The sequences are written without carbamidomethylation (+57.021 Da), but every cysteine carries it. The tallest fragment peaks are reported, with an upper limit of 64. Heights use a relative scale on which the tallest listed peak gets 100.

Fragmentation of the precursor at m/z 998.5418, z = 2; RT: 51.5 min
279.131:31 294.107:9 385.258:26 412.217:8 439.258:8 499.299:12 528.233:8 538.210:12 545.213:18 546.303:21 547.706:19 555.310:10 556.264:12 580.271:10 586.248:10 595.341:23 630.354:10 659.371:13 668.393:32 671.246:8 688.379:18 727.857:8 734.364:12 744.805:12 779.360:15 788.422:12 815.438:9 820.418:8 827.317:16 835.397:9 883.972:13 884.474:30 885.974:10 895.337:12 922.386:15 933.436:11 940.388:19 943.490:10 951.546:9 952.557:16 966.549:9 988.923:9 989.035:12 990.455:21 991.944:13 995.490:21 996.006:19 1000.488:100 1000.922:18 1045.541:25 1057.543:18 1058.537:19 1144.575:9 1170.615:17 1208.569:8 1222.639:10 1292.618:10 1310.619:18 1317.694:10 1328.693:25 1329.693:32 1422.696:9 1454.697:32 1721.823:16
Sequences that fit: {"TKPLDIPSVPILPM(ox)DTSR": "90%"}
Error: -1.0 ppm; Explained intensity: 16%; Bonds covered: 5 of 17; Observed mass: 1995.069 Da; Residues the ladder does not order: T1-K2, P3-D5, P7-V9, P10-I11, L12-R18
Peak labels: {"y7": 835.397, "y9 +PI": 1045.541, "y12 +PSV": 1328.693, "y16^2": 883.972, "b5": 555.310, "b6 +I": 668.393, "b9 +PSV": 951.546, "parent-CH4SO^2": 966.549, "y12 13C": 1329.693}
Looks chimeric with: SDESFNFINQQSTNPLR, 2+, precursor 998.97. Ions: y3 385.258, y4 499.299, y7 815.438, b7 827.317, y8 943.490, y9 1057.543, y10 1170.615, y11 1317.694

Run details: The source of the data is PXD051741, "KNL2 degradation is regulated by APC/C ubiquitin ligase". This one is from Arabidopsis thaliana. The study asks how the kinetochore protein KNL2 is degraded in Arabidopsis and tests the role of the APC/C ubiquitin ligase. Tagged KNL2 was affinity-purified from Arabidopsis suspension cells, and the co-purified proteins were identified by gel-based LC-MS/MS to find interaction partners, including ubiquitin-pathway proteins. Peptides were produced with trypsin as the protease. Acquisition instrument: maXis.